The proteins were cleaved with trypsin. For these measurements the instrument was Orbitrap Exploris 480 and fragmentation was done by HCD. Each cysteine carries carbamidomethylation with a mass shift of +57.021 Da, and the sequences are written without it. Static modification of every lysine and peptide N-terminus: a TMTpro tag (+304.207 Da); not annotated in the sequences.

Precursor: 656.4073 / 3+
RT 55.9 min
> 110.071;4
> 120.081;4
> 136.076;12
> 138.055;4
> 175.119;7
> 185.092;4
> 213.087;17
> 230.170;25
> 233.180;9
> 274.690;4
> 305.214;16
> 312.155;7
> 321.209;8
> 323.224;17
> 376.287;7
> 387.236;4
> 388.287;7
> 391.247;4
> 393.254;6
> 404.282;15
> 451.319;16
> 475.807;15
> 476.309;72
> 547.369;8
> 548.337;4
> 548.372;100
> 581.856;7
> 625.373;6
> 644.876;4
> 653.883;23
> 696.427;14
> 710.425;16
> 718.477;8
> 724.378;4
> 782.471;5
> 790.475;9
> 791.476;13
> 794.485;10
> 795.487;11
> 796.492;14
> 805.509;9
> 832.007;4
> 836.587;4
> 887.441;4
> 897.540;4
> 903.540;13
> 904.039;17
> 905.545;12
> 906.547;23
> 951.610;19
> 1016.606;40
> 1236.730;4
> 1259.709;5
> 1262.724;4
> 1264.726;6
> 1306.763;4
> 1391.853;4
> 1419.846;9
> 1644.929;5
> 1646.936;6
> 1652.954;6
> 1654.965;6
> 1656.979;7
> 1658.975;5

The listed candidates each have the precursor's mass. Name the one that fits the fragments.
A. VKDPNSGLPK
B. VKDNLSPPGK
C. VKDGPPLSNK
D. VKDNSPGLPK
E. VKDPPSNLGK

A: VKDPNSGLPK.

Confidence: 99%
Matched peaks: y(2) = 548.372, b(3)++ = 476.309, y(7) = 1016.606, b(7)++ = 653.883, b(3) = 951.610, internal-DP = 213.087, y(1) = 451.319, b(8)++ = 710.425, whole tag = 305.214, b(1) = 404.282, y(5) = 805.509, b(8) = 1419.846, y(4) = 718.477, b(5)++ = 581.856, a(1) = 376.287, b(6)++ = 625.373, y(9)++ = 782.471, a(8) = 1391.853, b(7)-H2O++ = 644.876, internal-KD = 548.337, b(7) = 1306.763, b(2) = 836.587, internal-DP-CO = 185.092, y(2)++ = 274.690